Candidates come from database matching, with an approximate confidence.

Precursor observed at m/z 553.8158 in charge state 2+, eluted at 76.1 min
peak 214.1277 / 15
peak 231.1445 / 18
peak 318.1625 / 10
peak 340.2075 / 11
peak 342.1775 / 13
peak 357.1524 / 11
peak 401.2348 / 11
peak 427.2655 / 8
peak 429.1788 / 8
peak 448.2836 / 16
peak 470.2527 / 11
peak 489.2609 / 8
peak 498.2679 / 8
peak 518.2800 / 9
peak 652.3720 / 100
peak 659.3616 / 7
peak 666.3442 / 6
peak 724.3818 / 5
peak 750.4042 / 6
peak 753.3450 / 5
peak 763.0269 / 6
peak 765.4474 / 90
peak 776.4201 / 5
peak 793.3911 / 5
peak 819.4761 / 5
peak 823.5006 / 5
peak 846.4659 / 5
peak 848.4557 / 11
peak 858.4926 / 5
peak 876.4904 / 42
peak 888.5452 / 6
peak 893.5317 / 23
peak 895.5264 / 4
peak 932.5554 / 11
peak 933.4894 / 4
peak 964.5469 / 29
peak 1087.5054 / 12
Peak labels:
y4: 448.2836
y6: 652.3720
y7: 765.4474
y9: 964.5469
b4: 342.1775
b7: 659.3616
y8-NH3: 876.4904
Interpretation: AAAQLGFSTIK
Probability: 90%
Formula: C50H83N13O15 | Error: +3.5 ppm | Cleavages seen: 4 of 10 | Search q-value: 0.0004 | Neutral mass: 1105.617 Da

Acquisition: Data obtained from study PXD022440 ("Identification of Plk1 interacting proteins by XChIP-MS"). Sample: Xenopus laevis. Formaldehyde cross-linked nuclei, sonication, immunoprecipitation with anti-Plk1 or pre-immune serum on protein A Sepharose, short SDS-PAGE, in-gel trypsin digestion; nanoRSLC C18 75 cm, 180 min gradient, TripleTOF 4600, DDA top 20 CID. Sample details: material: chromatin immunoprecipitate from sperm nuclei replicated in egg extract; extract: formaldehyde cross-linked chromatin immunoprecipitation, in-gel tryptic digest. Digested with trypsin. Instrument | TripleTOF 4600.